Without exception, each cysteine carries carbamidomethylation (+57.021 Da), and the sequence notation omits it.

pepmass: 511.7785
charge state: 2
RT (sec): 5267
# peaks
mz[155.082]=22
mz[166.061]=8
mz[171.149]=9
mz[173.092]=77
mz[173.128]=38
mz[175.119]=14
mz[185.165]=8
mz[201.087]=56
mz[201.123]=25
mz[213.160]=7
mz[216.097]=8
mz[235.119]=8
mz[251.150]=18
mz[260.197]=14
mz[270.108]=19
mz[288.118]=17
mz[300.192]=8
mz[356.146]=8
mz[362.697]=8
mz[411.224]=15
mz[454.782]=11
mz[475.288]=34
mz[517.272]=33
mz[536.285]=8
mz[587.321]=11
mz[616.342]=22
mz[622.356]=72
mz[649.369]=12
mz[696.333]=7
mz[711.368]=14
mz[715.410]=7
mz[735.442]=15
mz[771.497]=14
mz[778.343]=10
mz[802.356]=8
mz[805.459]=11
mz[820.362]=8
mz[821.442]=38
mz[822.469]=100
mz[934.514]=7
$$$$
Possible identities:
#1 AESLFSQLK - 0.99
Modified residues: none | Formula: C46H75N11O15 | Calculated monoisotopic mass: 1021.5444 Da | Error: -1.9 ppm | Intensity explained: 58% | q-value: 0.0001 | Protein: Uncharacterized protein aq_532 (aq_532, O66814) | Position in protein: 25-33 | Taxon: Aquifex aeolicus | Neutral mass: 1021.542 Da | Order taken from the database: A1-E2, S6-Q7, L8-K9
Matched peaks: 260.197 y2, 475.288 y4, 622.356 y5, 735.442 y6, 822.469 y7, 201.087 b2, 288.118 b3, 270.108 b3-H2O, 173.092 a2, 173.128 int(SL-CO), 201.123 int(SL), 216.097 int(SQ)
Apparently also in the isolation window: FHEGYSVVVGVGER (3+), giving 175.119 y1, 517.272 y5, 616.342 y6, 715.410 y7, 820.362 b7

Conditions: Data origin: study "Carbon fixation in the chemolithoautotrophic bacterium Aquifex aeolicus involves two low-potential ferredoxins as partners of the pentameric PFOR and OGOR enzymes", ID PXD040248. Organism of origin: Aquifex aeolicus. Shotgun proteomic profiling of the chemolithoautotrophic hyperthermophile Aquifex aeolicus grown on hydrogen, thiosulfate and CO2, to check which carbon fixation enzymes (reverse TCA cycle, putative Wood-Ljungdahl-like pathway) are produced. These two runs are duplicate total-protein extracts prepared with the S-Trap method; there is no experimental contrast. Conditions of this sample: strain: VF5; material: cells; medium: SME mineral medium with thiosulfate under H2/CO2; time: late exponential phase; extract: total protein extract (5% SDS), S-Trap digestion. The protease used was trypsin. Data were collected with HCD fragmentation on Q Exactive.